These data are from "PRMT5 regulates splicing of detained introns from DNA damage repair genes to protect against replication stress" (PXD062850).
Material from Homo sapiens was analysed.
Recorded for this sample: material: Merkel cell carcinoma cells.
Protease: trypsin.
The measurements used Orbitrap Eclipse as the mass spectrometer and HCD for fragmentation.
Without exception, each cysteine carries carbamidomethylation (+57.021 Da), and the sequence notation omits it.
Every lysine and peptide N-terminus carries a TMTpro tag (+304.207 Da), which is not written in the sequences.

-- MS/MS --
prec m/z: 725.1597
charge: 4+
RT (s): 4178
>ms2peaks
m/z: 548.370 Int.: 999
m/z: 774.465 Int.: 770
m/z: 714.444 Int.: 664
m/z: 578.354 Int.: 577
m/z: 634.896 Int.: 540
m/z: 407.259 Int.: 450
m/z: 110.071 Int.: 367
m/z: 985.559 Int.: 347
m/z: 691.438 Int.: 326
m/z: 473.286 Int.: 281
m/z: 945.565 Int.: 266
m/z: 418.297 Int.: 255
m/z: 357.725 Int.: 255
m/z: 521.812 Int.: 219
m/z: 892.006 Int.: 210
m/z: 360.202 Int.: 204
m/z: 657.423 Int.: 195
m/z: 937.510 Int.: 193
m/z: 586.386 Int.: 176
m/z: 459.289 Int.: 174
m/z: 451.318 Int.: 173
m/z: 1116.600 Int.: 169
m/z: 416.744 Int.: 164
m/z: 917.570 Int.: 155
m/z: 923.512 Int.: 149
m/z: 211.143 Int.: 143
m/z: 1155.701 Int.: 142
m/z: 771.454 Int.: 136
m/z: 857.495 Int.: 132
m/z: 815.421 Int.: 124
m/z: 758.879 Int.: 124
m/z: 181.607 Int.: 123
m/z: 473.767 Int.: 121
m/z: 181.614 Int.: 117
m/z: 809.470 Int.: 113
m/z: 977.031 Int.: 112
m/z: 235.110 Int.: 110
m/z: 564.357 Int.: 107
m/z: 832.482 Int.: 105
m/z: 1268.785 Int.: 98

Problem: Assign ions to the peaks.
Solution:
y1: 451.32
y2: 548.37
y4: 774.47
y10++: 758.88
y11++: 815.42
y14++: 977.03
b3++: 360.20
b4: 832.48
b4++: 416.74
b5: 945.57
b5++: 473.29
b6++: 521.81
b7: 1155.70
b7++: 578.35
b8: 1268.79
b8++: 634.90
b9++: 691.44
b10++: 771.45
b12++: 857.50
b13++: 937.51
a5: 917.57
int. IP: 211.14
immonium H: 110.07

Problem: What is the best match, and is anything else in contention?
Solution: REELIPLILCTACLHPEPK [very strong]

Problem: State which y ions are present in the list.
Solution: y1, y2, y4, y10, y11 and y14.

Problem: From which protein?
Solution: RAB11-binding protein RELCH (RELCH, Q9P260), residues 539 to 557.